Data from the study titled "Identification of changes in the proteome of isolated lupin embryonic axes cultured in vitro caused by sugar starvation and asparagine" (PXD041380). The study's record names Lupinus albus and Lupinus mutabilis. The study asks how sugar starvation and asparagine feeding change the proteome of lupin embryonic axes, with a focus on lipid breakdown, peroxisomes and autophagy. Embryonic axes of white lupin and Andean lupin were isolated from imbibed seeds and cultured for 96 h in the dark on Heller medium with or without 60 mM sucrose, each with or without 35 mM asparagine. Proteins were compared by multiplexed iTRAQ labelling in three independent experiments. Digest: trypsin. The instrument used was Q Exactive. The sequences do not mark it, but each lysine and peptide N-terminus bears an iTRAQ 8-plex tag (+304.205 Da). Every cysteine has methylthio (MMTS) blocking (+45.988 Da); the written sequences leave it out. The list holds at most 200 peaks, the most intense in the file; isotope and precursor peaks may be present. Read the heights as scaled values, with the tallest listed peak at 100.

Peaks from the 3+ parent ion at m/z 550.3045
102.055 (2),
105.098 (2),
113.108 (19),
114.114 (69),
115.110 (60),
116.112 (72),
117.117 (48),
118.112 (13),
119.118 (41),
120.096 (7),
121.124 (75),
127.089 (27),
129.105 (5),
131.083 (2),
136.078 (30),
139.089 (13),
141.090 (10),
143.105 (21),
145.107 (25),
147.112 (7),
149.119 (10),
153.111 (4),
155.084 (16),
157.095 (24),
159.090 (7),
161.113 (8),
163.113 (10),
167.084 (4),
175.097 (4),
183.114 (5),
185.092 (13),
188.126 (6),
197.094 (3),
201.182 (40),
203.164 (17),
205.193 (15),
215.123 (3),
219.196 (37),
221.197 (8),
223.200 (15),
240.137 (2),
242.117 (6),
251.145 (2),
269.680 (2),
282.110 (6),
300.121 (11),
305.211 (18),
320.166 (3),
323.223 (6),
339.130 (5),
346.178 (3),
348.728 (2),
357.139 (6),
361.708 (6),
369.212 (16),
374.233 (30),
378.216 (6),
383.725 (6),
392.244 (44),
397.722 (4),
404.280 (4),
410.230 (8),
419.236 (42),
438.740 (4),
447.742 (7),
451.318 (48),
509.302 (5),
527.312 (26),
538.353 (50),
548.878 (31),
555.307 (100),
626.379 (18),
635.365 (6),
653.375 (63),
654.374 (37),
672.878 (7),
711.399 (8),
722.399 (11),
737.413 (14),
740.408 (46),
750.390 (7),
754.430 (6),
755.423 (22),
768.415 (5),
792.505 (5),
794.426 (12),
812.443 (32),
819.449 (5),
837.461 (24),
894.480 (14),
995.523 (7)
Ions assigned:
| m/z | ion |
|---|---|
| 451.32 | y1 +K |
| 538.35 | y2 +S |
| 269.68 | y2²⁺ |
| 653.38 | y3 +D |
| 740.41 | y4 +S |
| 837.46 | y5 +P |
| 419.24 | y5²⁺ |
| 894.48 | y6 +G |
| 447.74 | y6²⁺ |
| 995.52 | y7 +T |
| 392.24 | b1 +S |
| 555.31 | b2 +Y |
| 755.42 | b4 +VT |
| 812.44 | b5 +G |
| 635.37 | y3-H2O |
| 722.40 | y4-H2O |
| 819.45 | y5-H2O |
| 410.23 | y5-H2O²⁺ |
| 438.74 | y6-H2O²⁺ |
| 737.41 | b4-H2O |
| 794.43 | b5-H2O |
| 527.31 | a2 |
| 626.38 | a3 |
| 157.10 | internal PS-CO |
| 185.09 | internal PS |
| 357.14 | internal GPSD |
| 136.08 | imm. Y |
| 305.21 | tag ion |
| 113.11 | tag reporter |
| 114.11 | tag reporter |
| 115.11 | tag reporter |
| 116.11 | tag reporter |
| 117.12 | tag reporter |
| 118.11 | tag reporter |
| 119.12 | tag reporter |
| 654.37 | y3 M+1 |
Peptide: SYVTGPSDSK
Confidence: 0.99
Calculated mass: 1647.8929 Da | Mass error: -0.8 ppm | Cleavages seen: 9 of 9 | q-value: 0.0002 | Precursor neutral mass: 1647.892 Da